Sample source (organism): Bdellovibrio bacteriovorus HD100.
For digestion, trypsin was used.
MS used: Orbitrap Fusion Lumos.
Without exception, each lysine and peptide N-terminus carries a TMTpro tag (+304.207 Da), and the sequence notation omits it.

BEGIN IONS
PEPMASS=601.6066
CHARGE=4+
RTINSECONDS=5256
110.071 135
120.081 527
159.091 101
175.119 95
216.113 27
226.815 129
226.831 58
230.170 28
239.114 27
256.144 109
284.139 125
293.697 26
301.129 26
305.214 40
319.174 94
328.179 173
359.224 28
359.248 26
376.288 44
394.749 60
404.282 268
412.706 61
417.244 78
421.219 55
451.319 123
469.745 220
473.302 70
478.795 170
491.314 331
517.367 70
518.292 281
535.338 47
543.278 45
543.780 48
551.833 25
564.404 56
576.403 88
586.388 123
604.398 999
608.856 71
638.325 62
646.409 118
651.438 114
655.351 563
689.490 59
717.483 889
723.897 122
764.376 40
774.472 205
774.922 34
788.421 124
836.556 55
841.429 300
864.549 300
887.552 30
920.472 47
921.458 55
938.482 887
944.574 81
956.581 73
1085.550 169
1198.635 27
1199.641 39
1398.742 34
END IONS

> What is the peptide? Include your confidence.
1. VIEAGLGWGFLPAHSIK - confident

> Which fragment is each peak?
120.081 F immonium | 404.282 b(1) | 774.472 b(5) | 478.795 y(6) 2+ | 110.071 H immonium | 451.319 y(1) | 646.409 b(3) | 651.438 y(3) | 159.091 W immonium | 944.574 b(7) | 956.581 y(6) | 517.367 b(2) | 394.749 y(4) 2+ | 564.404 y(2) | 535.338 y(7) 2+ | 376.288 a(1) | 305.214 intact tag | 887.552 b(6) | 301.129 internal GWG
Looks chimeric with: VSLLFPWHTLER, 3+, precursor 601.35. Ions: 175.119 y(1) | 417.244 y(3) | 491.314 b(2) | 518.292 y(4) | 604.398 b(3) | 655.351 y(5) | 717.483 b(4) | 841.429 y(6) | 864.549 b(5) | 938.482 y(7) | 1085.550 y(8) | 1198.635 y(9)